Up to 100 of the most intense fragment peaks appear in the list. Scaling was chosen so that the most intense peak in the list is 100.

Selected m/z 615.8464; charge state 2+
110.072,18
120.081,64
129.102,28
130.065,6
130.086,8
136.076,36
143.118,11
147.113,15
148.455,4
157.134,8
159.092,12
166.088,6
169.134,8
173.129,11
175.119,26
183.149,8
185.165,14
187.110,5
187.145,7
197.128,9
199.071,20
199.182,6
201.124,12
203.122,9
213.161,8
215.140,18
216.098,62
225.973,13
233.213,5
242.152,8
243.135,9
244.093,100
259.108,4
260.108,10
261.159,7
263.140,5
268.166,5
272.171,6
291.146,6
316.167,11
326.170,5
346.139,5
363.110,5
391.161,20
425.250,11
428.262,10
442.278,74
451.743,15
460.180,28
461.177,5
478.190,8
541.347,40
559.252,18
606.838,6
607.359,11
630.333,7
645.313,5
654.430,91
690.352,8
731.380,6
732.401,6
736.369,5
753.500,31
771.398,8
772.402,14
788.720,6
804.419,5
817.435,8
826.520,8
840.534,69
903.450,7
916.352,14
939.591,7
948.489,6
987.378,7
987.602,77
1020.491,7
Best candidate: (+57.02)-GEFSVLVPGLR, 0.65; or GE(+57.02)FSVLVPGLR, 0.05
Peak assignments for the first candidate: Imm-F = 120.081, internal-VP-CO = 169.134, y1+ = 175.119, internal-VL-CO = 185.165, internal-SV = 187.110, internal-VP = 197.128, internal-VL = 213.161, a2+ = 216.098, b2+ = 244.093, internal-PGL = 268.166, b3+ = 391.161, y4-NH3+ = 425.250, y4+ = 442.278, b4-H2O+ = 460.180, b4+ = 478.190, y5+ = 541.347, b5-H2O+ = 559.252, precursor-H2O++ = 606.838, y6+ = 654.430, b6+ = 690.352, y7+ = 753.500, b7-H2O+ = 771.398, y8+ = 840.534, y9+ = 987.602

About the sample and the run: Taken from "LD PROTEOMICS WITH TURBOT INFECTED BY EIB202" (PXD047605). Species: Scophthalmus maximus. Sample details: material: liver lipid droplets; time: 48 hours post-injection; treatment: PBS injection (control). Proteins were subjected to digestion with trypsin. Fragmentation was carried out by HCD, with Q Exactive HF as the instrument.